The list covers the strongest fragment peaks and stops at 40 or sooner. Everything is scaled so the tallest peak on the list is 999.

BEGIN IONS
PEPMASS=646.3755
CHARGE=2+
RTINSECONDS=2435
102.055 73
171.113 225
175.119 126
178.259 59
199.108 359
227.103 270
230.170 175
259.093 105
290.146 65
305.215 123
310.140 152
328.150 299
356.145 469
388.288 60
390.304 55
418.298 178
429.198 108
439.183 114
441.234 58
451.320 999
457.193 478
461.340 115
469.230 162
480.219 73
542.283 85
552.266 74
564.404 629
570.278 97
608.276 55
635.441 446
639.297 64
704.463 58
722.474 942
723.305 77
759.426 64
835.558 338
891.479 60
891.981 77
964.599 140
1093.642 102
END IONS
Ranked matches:
1) TPEELSAIK[TMTpro] (0.99)
PTMs: a TMTpro tag on K9
Elemental formula: C51[13C]7H99N11[15N]2O19
Monoisotopic mass: 1290.7356 Da
Matched intensity: 84%
Bond coverage: 7 of 8
Source protein: Annexin A5 (Anxa5, P48036)
Position in protein: 116-124
Observed mass: 1290.736 Da
Matched peaks:
| m/z | ion |
|---|---|
| 451.320 | y1 |
| 722.474 | y4 |
| 564.404 | y2 |
| 457.193 | b4 |
| 356.145 | int PEE |
| 635.441 | y3 |
| 199.108 | b2 |
| 835.558 | y5 |
| 328.150 | b3 |
| 227.103 | int PE |
| 171.113 | a2 |
| 469.230 | int PEEL |
| 310.140 | b3-H2O |
| 964.599 | y6 |
| 305.215 | intact tag |
| 439.183 | b4-H2O |
| 429.198 | a4 |
| 259.093 | int EE |
| 1093.642 | y7 |
| 570.278 | b5 |
| 542.283 | a5 |
| 552.266 | b5-H2O |
| 102.055 | immonium E |
| 639.297 | b6-H2O |
| 704.463 | y4-H2O |

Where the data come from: The analysed material came from Mus musculus. Experimental condition: material: heart. The proteins had been digested by trypsin. Which instrument and fragmentation? Orbitrap Fusion Lumos and HCD.